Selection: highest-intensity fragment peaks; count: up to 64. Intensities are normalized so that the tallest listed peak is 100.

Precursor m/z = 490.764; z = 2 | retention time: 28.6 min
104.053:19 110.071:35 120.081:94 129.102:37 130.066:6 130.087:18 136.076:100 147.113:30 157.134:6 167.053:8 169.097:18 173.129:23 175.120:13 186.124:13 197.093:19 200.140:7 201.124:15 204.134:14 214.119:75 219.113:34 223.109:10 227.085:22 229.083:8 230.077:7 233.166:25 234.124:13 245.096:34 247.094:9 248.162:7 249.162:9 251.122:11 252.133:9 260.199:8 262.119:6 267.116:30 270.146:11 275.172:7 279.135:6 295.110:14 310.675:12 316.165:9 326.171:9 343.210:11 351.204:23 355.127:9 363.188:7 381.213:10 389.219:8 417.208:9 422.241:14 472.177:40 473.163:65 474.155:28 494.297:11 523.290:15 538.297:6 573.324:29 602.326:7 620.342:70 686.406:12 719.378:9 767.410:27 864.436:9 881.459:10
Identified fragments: 120.081 [imm(F)], 129.102 [y1-H2O], 130.087 [y1-NH3], 147.113 [y1], 186.124 [a2], 197.093 [b2-NH3], 204.134 [y2], 214.119 [b2], 252.133 [internal PTA-H2O], 270.146 [internal PTA], 310.675 [y6(2+)], 351.204 [y3], 422.241 [y4], 523.290 [y5], 602.326 [y6-H2O], 620.342 [y6], 767.410 [y7], 881.459 [y8]
Matches:
* VNFPTAFGK: secure, 99%
Modified residues: none; Calculated mass: 979.5127 Da; Intensity explained: 39%; Cleavages seen: 8 of 8

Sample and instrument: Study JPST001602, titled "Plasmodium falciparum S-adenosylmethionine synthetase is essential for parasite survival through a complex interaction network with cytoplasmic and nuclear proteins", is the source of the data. The sample: organism: Plasmodium falciparum; strain: NF54; extract: streptavidin pull-down of biotinylated proteins; method: nanoLC-MS/MS Orbitrap Exploris 480 DDA positive mode. Enzymatic digestion was performed using trypsin. The data were collected using HCD fragmentation.